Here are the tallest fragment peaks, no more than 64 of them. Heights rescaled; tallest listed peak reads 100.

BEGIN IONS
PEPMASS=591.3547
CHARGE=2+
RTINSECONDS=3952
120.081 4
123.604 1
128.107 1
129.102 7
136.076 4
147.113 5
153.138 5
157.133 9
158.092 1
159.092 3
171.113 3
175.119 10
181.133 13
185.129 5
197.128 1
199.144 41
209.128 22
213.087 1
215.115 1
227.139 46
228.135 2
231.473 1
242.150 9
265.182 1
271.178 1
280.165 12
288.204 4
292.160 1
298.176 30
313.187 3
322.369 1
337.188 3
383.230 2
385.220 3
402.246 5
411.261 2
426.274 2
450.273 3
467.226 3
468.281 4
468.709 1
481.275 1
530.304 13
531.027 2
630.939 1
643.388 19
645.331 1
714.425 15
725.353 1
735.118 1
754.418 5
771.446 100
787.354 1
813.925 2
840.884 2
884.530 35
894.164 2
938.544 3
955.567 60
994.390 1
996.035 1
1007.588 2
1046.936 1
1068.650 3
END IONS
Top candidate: [Acetyl]-ALALGALQNIR
Reliability: firm, 99%
Formula: C52H92N16O15
Calculated mass: 1180.6928 Da
Precursor mass error: +1.7 ppm
Cleavages seen: 10 of 10
From protein: Collagen alpha-1(XII) chain (COL12A1, Q99715)
Protein's organism: Homo sapiens
Measured neutral mass: 1180.695 Da
Order not fixed by the main ion series: none
Identified fragments: 157.133 is int(LA-CO), 158.092 is y1-NH3, 171.113 is int(LG), 175.119 is y1, 185.129 is int(LA), 199.144 is a2, 209.128 is b2-H2O, 227.139 is b2, 228.135 is int(NI), 242.150 is int(LQ), 271.178 is y2-NH3, 280.165 is b3-H2O, 288.204 is y2, 298.176 is b3, 313.187 is int(ALQ), 385.220 is y3-NH3, 402.246 is y3, 411.261 is b4, 450.273 is b5-H2O, 468.281 is b5, 530.304 is y4, 643.388 is y5, 714.425 is y6, 754.418 is y7-NH3, 771.446 is y7, 884.530 is y8, 938.544 is y9-NH3, 955.567 is y9, 1007.588 is b10, 1068.650 is y10

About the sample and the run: The sample was taken from Homo sapiens. Sample conditions: clinical group: histologically normal; time: adult; material: testis; extract: SDS-PAGE gel protein fractionation; method: gel fractionation, LTQ Orbitrap Elite; fraction: 03. The digestion used trypsin. Method used for fragmentation: HCD.